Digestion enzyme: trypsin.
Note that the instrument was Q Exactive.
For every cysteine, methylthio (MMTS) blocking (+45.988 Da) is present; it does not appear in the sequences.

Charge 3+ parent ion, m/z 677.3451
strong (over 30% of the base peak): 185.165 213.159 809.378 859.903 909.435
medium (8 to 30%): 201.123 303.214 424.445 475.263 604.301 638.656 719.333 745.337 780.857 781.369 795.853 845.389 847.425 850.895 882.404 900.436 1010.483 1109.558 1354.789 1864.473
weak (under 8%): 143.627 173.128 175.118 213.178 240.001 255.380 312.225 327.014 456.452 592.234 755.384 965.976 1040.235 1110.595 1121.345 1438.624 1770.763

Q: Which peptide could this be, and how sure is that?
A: VLVTGSSNYVYKDEGDRK
Certainty: 99%
Also possible: none found

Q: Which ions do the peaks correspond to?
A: a2 (185.165); y15++ (859.903); b2 (213.159); y16++ (909.435); y14++ (809.378); y8 (1010.483); y6 (719.333); y9 (1109.558); y5 (604.301); y2 (303.214); y15-H2O++ (850.895); y16-H2O++ (900.436); y4 (475.263); y7 (847.425); y13++ (780.857); internal-VT (201.123); b3 (312.225); y17++ (965.976); internal-VT-CO (173.128)

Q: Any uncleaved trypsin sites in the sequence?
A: Yes, 2: after K12 and R17.

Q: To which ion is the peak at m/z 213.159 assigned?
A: m/z: 213.159 | Ion: b2 | Description: the first 2 residues (VL), charge 1+

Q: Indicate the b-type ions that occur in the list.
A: b2 and b3.

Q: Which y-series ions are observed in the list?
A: y2, y4, y5, y6, y7, y8, y9, y13, y14, y15, y16 and y17.